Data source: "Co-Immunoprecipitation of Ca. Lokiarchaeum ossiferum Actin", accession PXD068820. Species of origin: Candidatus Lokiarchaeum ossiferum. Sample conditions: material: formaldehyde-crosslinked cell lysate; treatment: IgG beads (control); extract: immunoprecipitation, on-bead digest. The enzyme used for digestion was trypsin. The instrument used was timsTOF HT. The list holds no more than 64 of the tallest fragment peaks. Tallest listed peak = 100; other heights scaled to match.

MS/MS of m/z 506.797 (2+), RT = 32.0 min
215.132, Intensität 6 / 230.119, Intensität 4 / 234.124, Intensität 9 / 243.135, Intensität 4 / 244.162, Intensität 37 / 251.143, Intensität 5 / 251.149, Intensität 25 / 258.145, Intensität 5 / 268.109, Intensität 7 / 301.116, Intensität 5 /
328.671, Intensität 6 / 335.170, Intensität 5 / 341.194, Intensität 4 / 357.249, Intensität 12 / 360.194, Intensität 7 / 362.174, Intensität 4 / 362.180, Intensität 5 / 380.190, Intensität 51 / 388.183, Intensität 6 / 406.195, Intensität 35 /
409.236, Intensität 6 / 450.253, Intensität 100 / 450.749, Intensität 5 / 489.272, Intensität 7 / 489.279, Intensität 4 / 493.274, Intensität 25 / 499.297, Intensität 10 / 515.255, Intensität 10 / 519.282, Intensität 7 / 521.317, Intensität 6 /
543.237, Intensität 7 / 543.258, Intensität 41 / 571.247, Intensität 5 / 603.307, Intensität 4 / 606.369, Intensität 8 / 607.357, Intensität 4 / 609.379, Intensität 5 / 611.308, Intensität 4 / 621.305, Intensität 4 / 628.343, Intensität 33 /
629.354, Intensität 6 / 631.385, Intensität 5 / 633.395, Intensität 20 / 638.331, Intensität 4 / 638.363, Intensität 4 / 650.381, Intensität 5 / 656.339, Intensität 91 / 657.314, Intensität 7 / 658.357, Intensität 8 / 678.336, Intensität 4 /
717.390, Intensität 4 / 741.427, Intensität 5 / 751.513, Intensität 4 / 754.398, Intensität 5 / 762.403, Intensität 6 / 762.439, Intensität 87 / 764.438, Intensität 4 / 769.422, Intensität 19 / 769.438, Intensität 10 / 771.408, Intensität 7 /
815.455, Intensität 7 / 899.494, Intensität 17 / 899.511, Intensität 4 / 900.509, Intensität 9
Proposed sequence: HLELYLPK
How sure: 35%
Alternative assignments: HLLEYLPK (prob. 35%); anything else (prob. 30%)
These differ by one swap of neighbours.
Assignments (first sequence):
243.135,LE internal
244.162,y2
251.149,b2
328.671,b5++
357.249,y3
362.180,b3-H2O
380.190,b3
388.183,ELY-H2O internal
406.195,ELY internal
493.274,b4
519.282,LELY internal
628.343,a5
633.395,y5
638.331,b5-H2O
656.339,b5
741.427,a6
762.439,y6
769.422,b6